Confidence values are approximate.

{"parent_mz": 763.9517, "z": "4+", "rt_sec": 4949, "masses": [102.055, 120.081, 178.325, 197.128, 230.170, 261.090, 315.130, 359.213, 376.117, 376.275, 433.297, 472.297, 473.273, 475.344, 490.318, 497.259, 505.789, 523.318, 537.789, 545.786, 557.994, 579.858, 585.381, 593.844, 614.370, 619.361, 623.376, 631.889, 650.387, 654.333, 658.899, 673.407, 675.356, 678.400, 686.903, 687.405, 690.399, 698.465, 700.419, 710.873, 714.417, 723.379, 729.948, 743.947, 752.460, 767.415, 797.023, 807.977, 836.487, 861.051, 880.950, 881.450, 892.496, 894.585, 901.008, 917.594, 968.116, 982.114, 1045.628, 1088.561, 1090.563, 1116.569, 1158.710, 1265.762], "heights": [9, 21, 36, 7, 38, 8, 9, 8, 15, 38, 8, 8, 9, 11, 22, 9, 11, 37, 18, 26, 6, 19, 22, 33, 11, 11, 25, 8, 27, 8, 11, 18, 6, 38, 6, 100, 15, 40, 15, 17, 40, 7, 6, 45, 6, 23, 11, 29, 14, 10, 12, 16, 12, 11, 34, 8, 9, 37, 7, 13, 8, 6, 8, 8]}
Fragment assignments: -
Leading candidate: not identified
Measured neutral mass: 3051.778 Da

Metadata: Material from Mus musculus was analysed. Sample conditions: strain: C57BL/6J; material: quadriceps muscle; extract: TiO2 phosphopeptide enrichment (acetyl-lysine flow-through); sex: male; mixed groups: young, aged, aged + Corylin, pooled reference. Protein digestion was performed with trypsin. Instrument for these spectra: Orbitrap Fusion Lumos.